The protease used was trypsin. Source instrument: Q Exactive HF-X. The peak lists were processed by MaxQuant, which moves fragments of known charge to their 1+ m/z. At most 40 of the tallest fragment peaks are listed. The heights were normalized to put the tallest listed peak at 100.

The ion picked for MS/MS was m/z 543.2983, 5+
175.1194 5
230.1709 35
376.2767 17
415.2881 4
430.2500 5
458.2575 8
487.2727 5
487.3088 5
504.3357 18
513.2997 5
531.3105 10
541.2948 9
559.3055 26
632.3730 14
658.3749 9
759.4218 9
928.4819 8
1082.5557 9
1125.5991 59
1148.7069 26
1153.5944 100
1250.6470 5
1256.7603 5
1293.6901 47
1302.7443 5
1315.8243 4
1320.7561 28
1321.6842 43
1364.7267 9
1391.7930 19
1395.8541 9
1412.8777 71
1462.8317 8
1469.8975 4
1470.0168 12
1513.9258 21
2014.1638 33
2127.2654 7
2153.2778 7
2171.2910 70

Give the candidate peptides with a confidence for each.
* (tmt)-AEGGGGGGRPGAPAAGDGK(tmt)TEQK(tmt) 0.99

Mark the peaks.
230.1709 [cleaved tag], 376.2767 [y1], 430.2500 [b2], 487.2727 [b3], 487.3088 [y2-NH3], 504.3357 [y2], 632.3730 [y7²⁺], 928.4819 [b9], 1082.5557 [b11], 1125.5991 [a12], 1148.7069 [y6], 1153.5944 [b12], 1250.6470 [b13], 1293.6901 [a14], 1302.7443 [y8-H2O], 1320.7561 [y8], 1321.6842 [b14], 1391.7930 [y9], 1462.8317 [y10]

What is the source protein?
Heterogeneous nuclear ribonucleoprotein U (HNRNPU, Q00839), residues 216 to 238.

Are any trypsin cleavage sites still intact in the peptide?
1 skipped, after K19.

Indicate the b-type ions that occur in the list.
b2, b3, b9, b11, b12, b13 and b14.

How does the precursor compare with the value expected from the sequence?
Using the theoretical m/z of 543.2985, one obtains an error of -0.3 ppm.